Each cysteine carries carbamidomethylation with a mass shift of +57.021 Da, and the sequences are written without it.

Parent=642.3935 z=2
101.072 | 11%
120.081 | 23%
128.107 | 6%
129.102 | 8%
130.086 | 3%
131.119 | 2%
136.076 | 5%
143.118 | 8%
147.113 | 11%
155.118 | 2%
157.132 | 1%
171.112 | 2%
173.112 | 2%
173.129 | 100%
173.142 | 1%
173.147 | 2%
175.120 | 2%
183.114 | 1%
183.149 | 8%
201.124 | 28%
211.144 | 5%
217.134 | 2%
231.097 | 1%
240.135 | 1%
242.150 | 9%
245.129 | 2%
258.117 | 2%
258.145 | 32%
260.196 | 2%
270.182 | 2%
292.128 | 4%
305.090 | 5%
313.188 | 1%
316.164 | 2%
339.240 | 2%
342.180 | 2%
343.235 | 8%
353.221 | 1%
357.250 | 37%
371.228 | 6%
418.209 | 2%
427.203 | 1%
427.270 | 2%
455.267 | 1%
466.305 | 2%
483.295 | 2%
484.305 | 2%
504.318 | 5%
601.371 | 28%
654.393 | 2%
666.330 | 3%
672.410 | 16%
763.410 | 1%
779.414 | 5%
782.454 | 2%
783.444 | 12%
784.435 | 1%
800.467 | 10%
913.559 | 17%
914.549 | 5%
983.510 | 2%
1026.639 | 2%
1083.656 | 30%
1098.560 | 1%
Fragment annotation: 147.113 (y1+), 260.196 (y2+), 357.250 (y3+), 504.318 (y4+), 601.371 (y5+), 672.410 (y6+), 800.467 (y7+), 913.559 (y8+), 1026.639 (y9+), 1083.656 (y10+), 201.124 (b2+), 258.145 (b3+), 371.228 (b4+), 129.102 (y1-H2O+), 130.086 (y1-NH3+), 339.240 (y3-H2O+), 783.444 (y7-NH3+), 183.114 (b2-H2O+), 240.135 (b3-H2O+), 353.221 (b4-H2O+), 466.305 (b5-H2O+), 173.129 (a2+), 343.235 (a4+), 143.118 (GL-CO internal), 171.112 (GL internal), 183.149 (PI-CO internal), 211.144 (PI internal), 217.134 (PF-CO internal), 242.150 (LQ internal), 245.129 (PF internal), 270.182 (VGL internal), 313.188 (LQA internal), 316.164 (APF internal), 342.180 (PFP internal), 455.267 (PFPI internal), 101.072 (imm. Q), 120.081 (imm. F)
Match: TVGLLQAPFPIK
Estimated confidence: 99%
PTMs: none
Calculated mass: 1282.7649 Da
Intensity explained: 87%
Backbone bonds with an ion: 10 of 11
Protein match: glutamine--tRNA ligase (SMACR_03036, A0A8S8ZTZ8)
Species: Sordaria macrospora
Residues whose order the peaks leave open: T1-V2

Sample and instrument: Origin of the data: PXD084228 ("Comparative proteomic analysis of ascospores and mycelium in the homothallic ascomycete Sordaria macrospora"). The sample was taken from Sordaria macrospora. Conditions of this sample: genotype: wild type; medium: SWG medium. Enzyme used for proteolysis: trypsin. Measured on Q Exactive HF (HCD).